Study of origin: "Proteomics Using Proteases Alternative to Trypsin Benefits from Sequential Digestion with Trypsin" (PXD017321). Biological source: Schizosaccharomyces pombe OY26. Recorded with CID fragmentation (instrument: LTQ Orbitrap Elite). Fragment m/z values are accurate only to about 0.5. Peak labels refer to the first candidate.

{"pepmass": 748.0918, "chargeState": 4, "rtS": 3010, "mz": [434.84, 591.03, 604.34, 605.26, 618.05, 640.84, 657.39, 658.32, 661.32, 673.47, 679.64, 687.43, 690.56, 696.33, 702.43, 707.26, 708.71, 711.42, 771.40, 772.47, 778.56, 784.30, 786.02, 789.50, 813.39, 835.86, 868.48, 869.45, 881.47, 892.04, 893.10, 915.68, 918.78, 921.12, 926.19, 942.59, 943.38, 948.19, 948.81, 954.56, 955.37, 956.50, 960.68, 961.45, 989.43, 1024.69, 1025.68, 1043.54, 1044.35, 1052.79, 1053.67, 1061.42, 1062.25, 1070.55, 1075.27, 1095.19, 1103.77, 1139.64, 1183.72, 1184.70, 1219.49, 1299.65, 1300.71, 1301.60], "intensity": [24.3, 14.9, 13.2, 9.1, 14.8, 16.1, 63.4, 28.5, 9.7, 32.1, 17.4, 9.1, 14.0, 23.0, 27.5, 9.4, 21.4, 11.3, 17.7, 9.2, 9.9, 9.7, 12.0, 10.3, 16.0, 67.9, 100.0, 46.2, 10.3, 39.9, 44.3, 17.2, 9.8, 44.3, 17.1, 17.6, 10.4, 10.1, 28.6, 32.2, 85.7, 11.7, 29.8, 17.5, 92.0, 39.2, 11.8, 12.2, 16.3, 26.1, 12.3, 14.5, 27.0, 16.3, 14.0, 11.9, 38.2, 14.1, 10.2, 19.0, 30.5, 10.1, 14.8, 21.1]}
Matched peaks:
* 657.39 = y6+
* 771.40 = y7+ +N
* 868.48 = y8+ +P
* 434.84 = y8++
* 955.37 = y9+ +S
* 1139.64 = y11+ +PS
* 1299.65 = y12+ +C[Carbamidomethyl]
* 786.02 = y14++ +RD
* 835.86 = y15++ +V
* 892.04 = y16++ +L
* 960.68 = y17++ +H
* 640.84 = y17+++
* 989.43 = y18++ +G
* 1024.69 = y19++ +A
* 1075.27 = y20++ +T
* 1103.77 = y21++ +G
* 1183.72 = y22++ +C[Carbamidomethyl]
* 1219.49 = y23++ +A
* 1300.71 = y24++ +Y
* 921.12 = y25+++ +C[Carbamidomethyl]
* 954.56 = y26+++ +T
* 784.30 = b6+
* 1070.55 = b10+
* 604.34 = b11++ +H
* 926.19 = b16++
* 1061.42 = b19++ +PSS
* 813.39 = y23+++ or a7+
* 658.32 = y6+ isotope
* 772.47 = y7+ isotope
* 869.45 = y8+ isotope
* 956.50 = y9+ isotope
Proposed peptide: KTC[Carbamidomethyl]YAC[Carbamidomethyl]GTAGHLVRDC[Carbamidomethyl]PSSPNPRQGAE (0.99)
PTMs: carbamidomethylation on C3, carbamidomethylation on C6 and carbamidomethylation on C16 | Elemental formula: C121H193N41O42S3 | Share of listed intensity explained: 64% | Bond coverage: 19 of 26 | Protein: Cellular nucleic acid-binding protein homolog (byr3, P36627) | Observed mass: 2988.338 Da